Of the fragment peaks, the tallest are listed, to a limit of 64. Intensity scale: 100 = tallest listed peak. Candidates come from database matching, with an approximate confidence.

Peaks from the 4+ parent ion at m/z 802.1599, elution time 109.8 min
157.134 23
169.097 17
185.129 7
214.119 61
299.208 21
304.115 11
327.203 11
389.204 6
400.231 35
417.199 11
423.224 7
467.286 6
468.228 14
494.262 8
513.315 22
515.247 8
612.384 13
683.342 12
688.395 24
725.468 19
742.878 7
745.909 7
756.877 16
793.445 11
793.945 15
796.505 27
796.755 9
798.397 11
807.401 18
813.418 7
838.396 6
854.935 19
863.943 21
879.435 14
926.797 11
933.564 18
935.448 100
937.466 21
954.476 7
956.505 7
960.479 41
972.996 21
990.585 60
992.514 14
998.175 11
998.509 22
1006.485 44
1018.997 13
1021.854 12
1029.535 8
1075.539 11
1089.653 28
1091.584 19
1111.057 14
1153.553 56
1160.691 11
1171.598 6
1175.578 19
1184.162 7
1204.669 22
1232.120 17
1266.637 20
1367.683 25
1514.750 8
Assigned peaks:
- 423.224: y3 +FEK
- 494.262: y4 +A
- 838.396: y7 +TNE
- 935.448: y8 +P
- 468.228: y8(2+)
- 1006.485: y9 +A
- 1153.553: y10 +F
- 1266.637: y11 +L
- 1367.683: y12 +T
- 1514.750: y13 +F
- 1018.997: y18(2+)
- 1075.539: y19(2+) +L
- 1111.057: y20(2+) +A
- 1175.578: y21(2+) +E
- 1232.120: y22(2+) +L
- 926.797: y25(3+) +SDI
- 960.479: y26(3+) +T
- 998.175: y27(3+) +I
- 1021.854: y28(3+) +A
- 214.119: b3 +AAA
- 327.203: b4 +I
- 299.208: a4
- 157.134: internal AI-CO
- 169.097: internal AP
- 185.129: internal AI
- 304.115: internal TSD
- 417.199: internal ITSD
- 998.509: y27(3+) isotope
Call: AAAITSDILEALGRDGHFTLFAPTNEAFEK [near certain]
Monoisotopic mass: 3204.6091 Da; Share of listed intensity explained: 52%; Source protein: Periostin (POSTN, Q15063); Taxon: Homo sapiens; Neutral mass: 3204.610 Da; Order not fixed by the main ion series: S6-I8, G13-H17, T24-E26, F28-K30

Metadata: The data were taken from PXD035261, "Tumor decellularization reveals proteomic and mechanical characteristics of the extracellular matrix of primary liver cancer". In terms of species, the sample is from Homo sapiens. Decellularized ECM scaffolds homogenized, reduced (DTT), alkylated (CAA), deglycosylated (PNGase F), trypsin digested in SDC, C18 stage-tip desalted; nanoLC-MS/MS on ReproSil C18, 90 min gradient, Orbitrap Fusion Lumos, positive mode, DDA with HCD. Peptides were generated by digestion with trypsin. MS instrument: Orbitrap Fusion Lumos | fragmentation: HCD.